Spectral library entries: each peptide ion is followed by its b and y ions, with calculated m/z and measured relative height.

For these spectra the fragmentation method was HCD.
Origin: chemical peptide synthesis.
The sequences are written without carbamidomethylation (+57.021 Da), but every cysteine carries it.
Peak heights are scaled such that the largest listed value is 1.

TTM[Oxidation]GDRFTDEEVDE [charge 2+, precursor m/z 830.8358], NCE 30
• 148.06 0.24 y1
• 203.10 0.18 b2
• 263.09 1.00 y2
• 350.14 0.02 b3
• 362.16 0.15 y3
• 407.16 0.01 b4
• 463.71 0.02 b8^2
• 491.20 0.03 y4
• 521.22 0.14 b9^2
• 522.19 0.02 b5
• 585.74 0.38 b10^2
• 627.76 0.03 y10^2
• 650.26 0.49 b11^2
• 678.29 0.07 b6
• 699.80 0.04 b12^2
• 757.31 0.04 b13^2
• 825.36 0.07 b7
• 926.40 0.15 b8
• 1041.43 0.20 b9
• 1139.49 0.02 y9
• 1170.47 0.27 b10
• 1299.52 0.68 b11
• 1311.53 0.09 y11
• 1398.58 0.22 b12
• 1458.57 0.04 y12
• 1513.61 0.02 b13

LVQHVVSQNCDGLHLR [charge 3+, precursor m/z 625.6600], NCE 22
• 213.16 0.40 b2
• 298.19 0.60 y5^2
• 341.22 0.20 b3
• 425.26 0.20 y3
• 492.74 0.20 y8^2
• 503.28 0.20 b9^2
• 577.35 0.40 b5
• 595.37 0.20 y5
• 600.28 0.60 y10^2
• 649.82 0.80 y11^2
• 676.41 0.40 b6
• 699.35 0.40 y12^2
• 710.39 0.40 y6
• 767.88 1.00 y13^2
• 831.91 0.60 y14^2
• 870.43 0.20 y7

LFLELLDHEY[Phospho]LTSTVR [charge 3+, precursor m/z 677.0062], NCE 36
• 175.12 0.59 y1
• 261.16 0.93 b2
• 375.24 0.12 y3
• 462.27 0.19 y4
• 563.31 0.16 y5
• 593.27 0.63 y9^2
• 650.78 0.52 y10^2
• 676.40 0.38 y6
• 707.32 0.52 y11^2
• 763.87 0.52 y12^2
• 828.39 0.16 y13^2
• 884.93 1.00 y14^2
• 919.43 0.33 y7
• 958.46 0.14 y15^2
• 1048.47 0.44 y8
• 1185.53 0.35 y9
• 1300.56 0.35 y10

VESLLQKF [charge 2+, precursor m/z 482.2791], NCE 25
• 166.09 0.08 y1
• 229.12 0.60 b2
• 294.18 0.16 y2
• 316.15 0.09 b3
• 368.22 0.01 y6^2
• 399.74 0.01 b7^2
• 422.24 0.10 y3
• 429.23 0.03 b4
• 432.74 0.01 y7^2
• 535.32 0.18 y4
• 542.32 0.03 b5
• 648.41 0.08 y5
• 670.38 0.04 b6
• 735.44 1.00 y6
• 798.47 0.02 b7
• 864.48 0.27 y7

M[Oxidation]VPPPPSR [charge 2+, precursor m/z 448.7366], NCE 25
• 228.63 0.02 y4^2
• 247.11 0.18 b2
• 277.16 0.04 y5^2
• 325.68 1.00 y6^2
• 344.16 0.01 b3
• 456.26 0.04 y4
• 553.31 0.06 y5
• 650.36 0.67 y6

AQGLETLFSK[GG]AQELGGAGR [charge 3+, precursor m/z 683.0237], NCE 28
• 175.12 0.05 y1
• 200.10 0.72 b2
• 232.14 0.10 y2
• 257.12 0.40 b3
• 265.66 0.02 y6^2
• 303.18 0.05 y3
• 330.18 0.05 y7^2
• 360.20 0.17 y4
• 370.21 0.12 b4
• 394.21 0.03 y8^2
• 417.22 0.91 y5
• 429.73 0.02 y9^2
• 499.25 0.09 b5
• 530.30 0.63 y6
• 550.79 0.15 y10^2
• 594.31 0.28 y11^2
• 595.31 0.03 b10^2
• 600.30 0.05 b6
• 630.83 0.02 b11^2
• 659.35 0.76 y7
• 667.84 0.48 y12^2
• 694.86 0.02 b12^2
• 713.38 0.07 b7
• 724.39 0.18 y13^2
• 759.38 0.05 b13^2
• 774.91 0.37 y14^2
• 787.41 0.56 y8
• 839.43 0.41 y15^2
• 858.44 0.66 y9
• 860.45 0.08 b8
• 895.97 0.12 y16^2
• 924.48 1.00 y17^2
• 947.48 0.04 b9
• 1100.58 0.14 y10
• 1187.61 0.35 y11
• 1189.62 0.11 b10
• 1260.66 0.03 b11
• 1334.68 0.22 y12
• 1447.77 0.03 y13

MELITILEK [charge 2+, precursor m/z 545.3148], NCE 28
• 147.11 0.05 y1
• 261.09 0.94 b2
• 276.16 0.08 y2
• 374.17 0.39 b3
• 389.24 0.14 y3
• 415.27 0.02 y7^2
• 487.26 0.05 b4
• 502.32 0.09 y4
• 588.31 0.02 b5
• 603.37 0.54 y5
• 701.39 0.02 b6
• 716.46 0.48 y6
• 829.54 1.00 y7
• 958.58 0.34 y8